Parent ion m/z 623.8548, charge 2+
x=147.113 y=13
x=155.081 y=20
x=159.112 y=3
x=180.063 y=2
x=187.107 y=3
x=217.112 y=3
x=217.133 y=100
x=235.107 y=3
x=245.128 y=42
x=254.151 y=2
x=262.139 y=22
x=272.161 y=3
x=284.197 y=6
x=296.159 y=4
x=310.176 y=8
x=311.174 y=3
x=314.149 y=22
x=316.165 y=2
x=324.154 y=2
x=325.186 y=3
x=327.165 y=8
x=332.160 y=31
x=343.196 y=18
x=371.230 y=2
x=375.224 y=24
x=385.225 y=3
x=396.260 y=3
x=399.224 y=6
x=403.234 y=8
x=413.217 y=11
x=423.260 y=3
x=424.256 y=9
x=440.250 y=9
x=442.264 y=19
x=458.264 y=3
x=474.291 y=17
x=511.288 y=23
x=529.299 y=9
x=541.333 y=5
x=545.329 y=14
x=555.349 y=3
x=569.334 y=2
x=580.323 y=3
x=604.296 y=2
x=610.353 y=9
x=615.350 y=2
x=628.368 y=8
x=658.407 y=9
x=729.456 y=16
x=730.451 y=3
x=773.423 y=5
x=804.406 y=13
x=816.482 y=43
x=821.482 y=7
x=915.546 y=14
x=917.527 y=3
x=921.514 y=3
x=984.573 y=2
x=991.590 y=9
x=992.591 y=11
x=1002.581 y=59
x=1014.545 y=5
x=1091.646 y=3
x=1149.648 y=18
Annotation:
217.133  a2
1002.581  y10
816.482  y8
245.128  b2
332.160  b3
375.224  y3
262.139  y2
314.149  b3-H2O
343.196  internal-SALA
1149.648  y11
474.291  y4
729.456  y7
915.546  y9
545.329  y5
147.113  y1
413.217  b4-H2O
658.407  y6
399.224  internal-AVID
284.197  internal-LAV
773.423  b8
272.161  internal-SAL
159.112  internal-SV-CO
235.107  internal-FS
187.107  internal-SV
254.151  internal-SAL-H2O
371.230  internal-VSAL
984.573  y10-H2O
Best match: PFSVSALAVIDK
Estimated confidence: firm
Calculated monoisotopic mass: 1245.6969 Da; Intensity explained: 68%; Bonds covered: 11 of 11; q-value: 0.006; Order not fixed by the main ion series: none

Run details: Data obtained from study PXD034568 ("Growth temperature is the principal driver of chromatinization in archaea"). Experimental condition: organism: Methanomassiliicoccus luminyensis; strain: DSM 25720; material: cells; extract: whole cell extract; time: 10 days growth. Peptides were generated by digestion with trypsin. Instrument: Q Exactive (fragmentation by HCD).